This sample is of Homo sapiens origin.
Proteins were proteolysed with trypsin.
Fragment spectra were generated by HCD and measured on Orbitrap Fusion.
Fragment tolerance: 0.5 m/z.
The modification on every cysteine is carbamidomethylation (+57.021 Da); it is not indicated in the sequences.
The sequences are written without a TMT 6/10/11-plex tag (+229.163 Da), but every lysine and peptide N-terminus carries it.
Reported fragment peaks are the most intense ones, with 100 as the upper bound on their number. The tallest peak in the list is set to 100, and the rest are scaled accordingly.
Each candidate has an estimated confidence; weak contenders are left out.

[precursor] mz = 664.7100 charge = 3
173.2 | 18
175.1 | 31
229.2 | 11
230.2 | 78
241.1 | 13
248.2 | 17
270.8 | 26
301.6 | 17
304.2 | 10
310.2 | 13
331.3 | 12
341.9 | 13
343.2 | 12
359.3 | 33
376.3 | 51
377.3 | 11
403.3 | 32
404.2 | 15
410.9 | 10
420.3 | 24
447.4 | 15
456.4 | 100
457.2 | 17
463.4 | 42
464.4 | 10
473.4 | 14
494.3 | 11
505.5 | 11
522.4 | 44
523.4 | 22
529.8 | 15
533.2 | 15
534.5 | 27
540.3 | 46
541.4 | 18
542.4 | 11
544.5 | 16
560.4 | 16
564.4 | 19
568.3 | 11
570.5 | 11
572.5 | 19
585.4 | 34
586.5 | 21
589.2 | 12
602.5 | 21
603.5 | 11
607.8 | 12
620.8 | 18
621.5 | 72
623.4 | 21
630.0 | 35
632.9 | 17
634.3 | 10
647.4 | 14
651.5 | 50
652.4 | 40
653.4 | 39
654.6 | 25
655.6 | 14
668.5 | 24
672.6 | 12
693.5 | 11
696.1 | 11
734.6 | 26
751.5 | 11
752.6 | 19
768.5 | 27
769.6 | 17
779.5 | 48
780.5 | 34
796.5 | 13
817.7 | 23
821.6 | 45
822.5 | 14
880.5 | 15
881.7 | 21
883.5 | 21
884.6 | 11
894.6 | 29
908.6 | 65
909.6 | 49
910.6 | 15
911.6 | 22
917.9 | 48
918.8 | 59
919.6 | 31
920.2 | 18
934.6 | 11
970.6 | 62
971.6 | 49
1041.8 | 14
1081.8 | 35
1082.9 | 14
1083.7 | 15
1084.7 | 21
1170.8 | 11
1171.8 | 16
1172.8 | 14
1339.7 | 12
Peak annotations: 331.3 [a1+] | 359.3 [b1+] | 376.3 [y1+] | 377.3 [y1+ isotope] | 456.4 [b6++] | 463.4 [y2+] | 464.4 [y2+ isotope] | 529.8 [b7++] | 534.5 [y3+] | 585.4 [b3-NH3+] | 602.5 [b3+] | 621.5 [y4+] | 630.0 [b9++] | 647.4 [y10++] | 696.1 [y11++] | 734.6 [y5+] | 768.5 [a5+] | 779.5 [b5-NH3+] | 796.5 [b5+] | 817.7 [y13++] | 821.6 [y6+] | 822.5 [y6+ isotope] | 883.5 [a6+] | 894.6 [b6-NH3+] | 911.6 [b6+] | 934.6 [y7+] | 1081.8 [y8+] | 1082.9 [y8+ isotope]
Peptide matches: {"ESRPPDFISISASK": "confident"}
Molecular formula: C83[13C]8H148N20[15N]2O27 | Theoretical neutral mass: 1991.1093 Da | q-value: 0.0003 | Protein's organism: Homo sapiens